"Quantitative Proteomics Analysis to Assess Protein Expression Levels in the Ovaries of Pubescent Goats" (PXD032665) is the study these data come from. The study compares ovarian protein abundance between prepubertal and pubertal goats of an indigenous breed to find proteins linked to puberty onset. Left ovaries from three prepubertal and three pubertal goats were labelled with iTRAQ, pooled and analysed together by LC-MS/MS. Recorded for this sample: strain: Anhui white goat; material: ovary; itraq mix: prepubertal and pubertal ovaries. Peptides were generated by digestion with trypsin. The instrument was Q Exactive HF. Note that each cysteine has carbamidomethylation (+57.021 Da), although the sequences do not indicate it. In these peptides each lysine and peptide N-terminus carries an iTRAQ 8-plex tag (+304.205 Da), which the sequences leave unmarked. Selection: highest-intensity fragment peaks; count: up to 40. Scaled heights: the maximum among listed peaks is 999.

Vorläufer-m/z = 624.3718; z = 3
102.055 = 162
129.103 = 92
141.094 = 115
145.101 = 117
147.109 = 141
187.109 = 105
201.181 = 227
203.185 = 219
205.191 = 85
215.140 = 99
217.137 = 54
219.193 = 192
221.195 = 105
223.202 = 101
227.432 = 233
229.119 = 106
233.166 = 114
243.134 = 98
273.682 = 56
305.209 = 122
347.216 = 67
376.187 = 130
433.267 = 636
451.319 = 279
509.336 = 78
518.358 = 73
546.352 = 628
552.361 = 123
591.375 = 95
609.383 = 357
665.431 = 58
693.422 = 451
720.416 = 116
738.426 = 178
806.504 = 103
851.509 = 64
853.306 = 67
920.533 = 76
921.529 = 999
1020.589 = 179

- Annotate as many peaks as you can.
  451.319 [y1+], 552.361 [y2+], 609.383 [y3+], 738.426 [y4+], 851.509 [y5+], 433.267 [b1+], 546.352 [b2+], 693.422 [b3+], 806.504 [b4+], 921.529 [b5+], 1020.589 [b6+], 591.375 [y3-H2O+], 720.416 [y4-H2O+], 518.358 [a2+], 665.431 [a3+], 229.119 [internal-LD], 243.134 [internal-LE], 376.187 [internal-FLD], 102.055 [immonium E], 305.209 [cleaved tag]

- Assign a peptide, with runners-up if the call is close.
  * QLFLDVLEGTK, 99%

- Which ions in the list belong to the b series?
  b1, b2, b3, b4, b5 and b6.

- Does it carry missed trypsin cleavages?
  Missed cleavages: none.

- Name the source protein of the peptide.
  Nucleoporin NUP188 (NUP188, A0A452EZI1), residues 1131 to 1141; the same sequence is also encoded elsewhere (other genes: 1).